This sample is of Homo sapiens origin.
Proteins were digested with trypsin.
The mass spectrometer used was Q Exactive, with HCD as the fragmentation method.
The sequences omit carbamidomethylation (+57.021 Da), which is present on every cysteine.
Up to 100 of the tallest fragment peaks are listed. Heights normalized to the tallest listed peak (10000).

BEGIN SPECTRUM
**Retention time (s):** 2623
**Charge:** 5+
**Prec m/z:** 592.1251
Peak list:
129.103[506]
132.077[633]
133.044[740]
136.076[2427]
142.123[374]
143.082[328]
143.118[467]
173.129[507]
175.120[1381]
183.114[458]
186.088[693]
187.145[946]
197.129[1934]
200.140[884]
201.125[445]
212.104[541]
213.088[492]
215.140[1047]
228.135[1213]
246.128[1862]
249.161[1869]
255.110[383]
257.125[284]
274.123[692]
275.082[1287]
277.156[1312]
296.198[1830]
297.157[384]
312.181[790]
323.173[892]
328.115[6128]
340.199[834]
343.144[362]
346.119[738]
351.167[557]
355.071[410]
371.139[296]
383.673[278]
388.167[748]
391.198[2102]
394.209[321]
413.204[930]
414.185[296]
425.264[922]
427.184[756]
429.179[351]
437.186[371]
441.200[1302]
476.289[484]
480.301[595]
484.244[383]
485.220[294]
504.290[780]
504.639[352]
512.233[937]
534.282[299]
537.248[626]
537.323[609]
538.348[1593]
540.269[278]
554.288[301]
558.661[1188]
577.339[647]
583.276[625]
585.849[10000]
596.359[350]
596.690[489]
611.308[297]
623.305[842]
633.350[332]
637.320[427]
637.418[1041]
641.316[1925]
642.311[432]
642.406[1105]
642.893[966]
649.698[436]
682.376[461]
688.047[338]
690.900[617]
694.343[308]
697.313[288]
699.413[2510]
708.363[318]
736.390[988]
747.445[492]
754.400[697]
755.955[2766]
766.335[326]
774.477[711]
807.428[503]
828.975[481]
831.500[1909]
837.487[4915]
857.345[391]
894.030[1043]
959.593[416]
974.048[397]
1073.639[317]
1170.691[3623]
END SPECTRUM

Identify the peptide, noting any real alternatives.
{"LTVPDDIAANCIYLNIPNKGHVLLHR": 0.99}

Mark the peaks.
immonium C(cam) at 133.044 | immonium Y at 136.076 | internal-AA at 143.082 | internal-TV-CO at 173.129 | y1 at 175.120 | internal-TV-H2O at 183.114 | internal-AN at 186.088 | a2 at 187.145 | b2-H2O at 197.129 | internal-LN-CO at 200.140 | internal-TV at 201.125 | internal-PN at 212.104 | internal-PD at 213.088 | b2 at 215.140 | internal-LN at 228.135 | internal-CI-CO at 246.128 | internal-IY-CO at 249.161 | internal-AAN at 257.125 | internal-CI at 274.123 | internal-NC at 275.082 | internal-IY at 277.156 | b3-H2O at 296.198 | y2 at 312.181 | internal-PDD at 328.115 | internal-PNK at 340.199 | internal-ANC at 346.119 | internal-NCI at 388.167 | internal-YLN at 391.198 | internal-TVPD at 413.204 | y3 at 425.264 | internal-VPDD at 427.184 | internal-CIY at 437.186 | internal-PDDI at 441.200 | y8(2+) at 480.301 | internal-PNKGH at 534.282 | y9(2+) at 537.323 | y4 at 538.348 | y14(3+) at 558.661 | y10-NH3(2+) at 577.339 | internal-PDDIAA at 583.276 | y10(2+) at 585.849 | y15(3+) at 596.359 | y15(3+) isotope at 596.690 | b6-H2O at 623.305 | internal-PNKGHV at 633.350 | y5 at 637.418 | b6 at 641.316 | y16(3+) at 649.698 | y12-NH3(2+) at 690.900 | y12(2+) at 699.413 | b7-H2O at 736.390 | y13-NH3(2+) at 747.445 | b7 at 754.400 | y13(2+) at 755.955 | y6 at 774.477 | b8-H2O at 807.428 | y14-NH3(2+) at 828.975 | y7 at 831.500 | y14(2+) at 837.487 | y15(2+) at 894.030 | y8 at 959.593 | y16(2+) at 974.048 | y9 at 1073.639 | y10 at 1170.691

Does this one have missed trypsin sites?
1 missed: after K19.

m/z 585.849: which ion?
m/z 585.849: y10(2+), the last 10 residues (PNKGHVLLHR), charge 2+.